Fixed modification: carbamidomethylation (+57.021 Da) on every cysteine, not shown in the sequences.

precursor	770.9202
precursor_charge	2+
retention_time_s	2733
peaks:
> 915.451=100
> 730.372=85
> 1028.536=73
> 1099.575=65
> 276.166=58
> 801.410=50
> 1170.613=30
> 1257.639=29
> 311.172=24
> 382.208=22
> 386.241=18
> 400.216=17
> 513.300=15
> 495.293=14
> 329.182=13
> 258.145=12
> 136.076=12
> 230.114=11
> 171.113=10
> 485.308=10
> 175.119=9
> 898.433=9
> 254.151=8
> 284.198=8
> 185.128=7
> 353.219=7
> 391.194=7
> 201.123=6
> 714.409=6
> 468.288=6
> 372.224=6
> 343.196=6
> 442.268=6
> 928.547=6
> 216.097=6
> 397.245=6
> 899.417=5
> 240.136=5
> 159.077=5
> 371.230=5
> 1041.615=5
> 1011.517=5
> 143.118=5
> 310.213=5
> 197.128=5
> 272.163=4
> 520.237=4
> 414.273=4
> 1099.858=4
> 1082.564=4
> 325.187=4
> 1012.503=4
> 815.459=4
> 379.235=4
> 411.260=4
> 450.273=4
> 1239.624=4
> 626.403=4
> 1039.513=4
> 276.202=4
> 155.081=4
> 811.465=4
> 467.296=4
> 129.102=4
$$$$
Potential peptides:
1) LGLSAALNAPIEDTR (confidence 0.99)
Modifications: none | Theoretical neutral mass: 1539.8257 Da | Precursor error: +0.1 ppm | Matched intensity: 77% | Bond coverage: 12 of 14 | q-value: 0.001 | Source protein: Propionyl CoA carboxylase beta subunit (lpg1827, Q5ZUH1) | Residues: 515-529 | Measured neutral mass: 1539.826 Da | Cleavage: one end was not made by the enzyme
Ion assignments:
143.118  a2
159.077  int SA
171.113  b2
175.119  y1
185.128  int AL
201.123  int LS
230.114  int SAA
240.136  int GLS-H2O
254.151  int LSA-H2O
258.145  int GLS
272.163  int LSA
276.166  y2
284.198  b3
329.182  int GLSA
343.196  int LSAA
353.219  b4-H2O
371.230  b4
391.194  y3
414.273  a5
442.268  b5
485.308  a6
495.293  b6-H2O
513.300  b6
520.237  y4
730.372  y6
801.410  y7
811.465  b9
898.433  y8-NH3
915.451  y8
1011.517  y9-NH3
1028.536  y9
1099.575  y10
1170.613  y11
1239.624  y12-H2O
1257.639  y12

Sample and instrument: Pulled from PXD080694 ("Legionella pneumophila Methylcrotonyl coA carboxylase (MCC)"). The study's record names Legionella pneumophila subsp. pneumophila and Legionella pneumophila subsp. pneumophila str. Philadelphia 1. Sample conditions: strain: Philadelphia 1 (ATCC 33152); extract: StrepXT affinity purification, SDS-PAGE gel band. Enzyme used for proteolysis: trypsin. Acquired on Orbitrap Exploris 240.